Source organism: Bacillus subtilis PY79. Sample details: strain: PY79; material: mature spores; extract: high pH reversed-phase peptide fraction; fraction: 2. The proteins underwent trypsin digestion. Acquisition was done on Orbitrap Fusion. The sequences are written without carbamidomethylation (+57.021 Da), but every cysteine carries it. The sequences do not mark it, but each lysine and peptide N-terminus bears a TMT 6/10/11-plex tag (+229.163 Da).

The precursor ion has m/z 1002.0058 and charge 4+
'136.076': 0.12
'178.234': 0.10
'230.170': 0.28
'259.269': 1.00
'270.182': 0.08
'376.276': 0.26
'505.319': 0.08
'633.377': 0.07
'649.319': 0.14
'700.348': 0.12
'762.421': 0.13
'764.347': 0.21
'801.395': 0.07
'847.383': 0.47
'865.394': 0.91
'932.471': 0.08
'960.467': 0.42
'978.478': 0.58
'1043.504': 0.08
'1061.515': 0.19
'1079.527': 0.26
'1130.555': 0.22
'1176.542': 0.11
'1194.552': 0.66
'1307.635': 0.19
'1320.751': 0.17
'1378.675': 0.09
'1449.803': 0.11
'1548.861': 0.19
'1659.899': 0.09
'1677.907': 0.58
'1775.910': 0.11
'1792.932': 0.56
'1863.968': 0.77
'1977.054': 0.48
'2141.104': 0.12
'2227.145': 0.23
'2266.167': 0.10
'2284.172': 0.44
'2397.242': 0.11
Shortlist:
  GM[Oxidation]SQDTITDLATEIGSYLAN[Deamidated]EVESKNEQEK (prob. 0.90)
PTMs: oxidation on M2 and deamidation on N20; Formula: C161[13C]12H281N38[15N]3O64S; Calculated mass: 4004.0028 Da; Matched intensity: 87%; Bonds covered: 22 of 29; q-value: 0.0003; Protein match: Uncharacterized protein YmfJ (ymfJ, O31768); Residues: 25-54; Neutral mass: 4003.994 Da; Residues whose order the peaks leave open: G1-Q4, T12-E13, S16-Y17, S24-N26
Peak identities:
136.08  imm(Y)
230.17  tag ion
376.28  y1
505.32  y2
633.38  y3
649.32  b4
700.35  b5-CH4SO
762.42  y4
764.35  b5
801.40  b6-CH4SO
847.38  b6-H2O
865.39  b6
960.47  b7-H2O
978.48  b7
1061.52  b8-H2O
1079.53  b8
1130.56  b9-CH4SO
1176.54  b9-H2O
1194.55  b9
1307.64  b10
1320.75  y7
1378.68  b11
1449.80  y8
1548.86  y9
1659.90  y10-H2O
1677.91  y10
1775.91  y11-NH3
1792.93  y11
1863.97  y12
1977.05  y13
2227.15  y15
2266.17  y16-H2O
2284.17  y16
2397.24  y17